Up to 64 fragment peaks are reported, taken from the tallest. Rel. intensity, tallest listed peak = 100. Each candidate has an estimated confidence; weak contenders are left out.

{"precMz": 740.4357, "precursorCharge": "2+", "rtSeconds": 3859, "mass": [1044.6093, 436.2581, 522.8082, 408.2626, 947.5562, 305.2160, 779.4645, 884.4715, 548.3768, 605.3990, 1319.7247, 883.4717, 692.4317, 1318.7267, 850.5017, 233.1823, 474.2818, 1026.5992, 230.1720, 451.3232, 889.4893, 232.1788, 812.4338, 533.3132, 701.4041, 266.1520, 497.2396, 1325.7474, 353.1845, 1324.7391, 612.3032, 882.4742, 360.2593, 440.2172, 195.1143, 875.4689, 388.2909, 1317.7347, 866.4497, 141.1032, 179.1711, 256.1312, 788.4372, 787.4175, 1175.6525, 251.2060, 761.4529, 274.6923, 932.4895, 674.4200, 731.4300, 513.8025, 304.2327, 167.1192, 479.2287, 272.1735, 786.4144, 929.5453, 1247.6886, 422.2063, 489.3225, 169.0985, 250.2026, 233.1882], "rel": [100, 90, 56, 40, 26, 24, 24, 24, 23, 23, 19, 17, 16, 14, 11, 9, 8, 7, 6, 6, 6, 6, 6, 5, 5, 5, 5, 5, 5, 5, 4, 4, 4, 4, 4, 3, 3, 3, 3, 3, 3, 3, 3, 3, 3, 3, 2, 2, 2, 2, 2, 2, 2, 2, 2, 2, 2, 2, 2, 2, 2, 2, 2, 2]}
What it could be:
#1 [+304.2071]-MPPASSGPK[+304.2071] [very high]
Mods: a TMTpro tag on the N-terminus and a TMTpro tag on K9
Precursor error: +10.5 ppm
Explained intensity: 75%
Bonds covered: 8 of 8
Precursor neutral mass: 1478.857 Da
Residues the ladder does not order: none
Assignments: int(PA-CO) at 141.1032, int(PP-CO) at 167.1192, int(PA) at 169.0985, int(PP) at 195.1143, int(PAS) at 256.1312, int(PPA) at 266.1520, cleaved tag at 305.2160, int(PPAS) at 353.1845, a1+ at 408.2626, b1+ at 436.2581, int(PPASS) at 440.2172, y1+ at 451.3232, y7++ at 474.2818, int(PPASSG) at 497.2396, y8-H2O++ at 513.8025, y8++ at 522.8082, b2+ at 533.3132, y2+ at 548.3768, y3+ at 605.3990, y4-H2O+ at 674.4200, y4+ at 692.4317, b4+ at 701.4041, parent-H2O++ at 731.4300, y5-H2O+ at 761.4529, y5+ at 779.4645, b5+ at 788.4372, y6+ at 850.5017, b6+ at 875.4689, y7-H2O+ at 929.5453, b7+ at 932.4895, y7+ at 947.5562, y8-H2O+ at 1026.5992, y8+ at 1044.6093

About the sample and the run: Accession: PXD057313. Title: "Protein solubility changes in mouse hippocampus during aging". The sample is from Mus musculus. The sample: run type: fraction series; material: hippocampus; fraction: 6. enzyme=trypsin. Mass spectrometer: Orbitrap Exploris 480. Fragmentation method: HCD.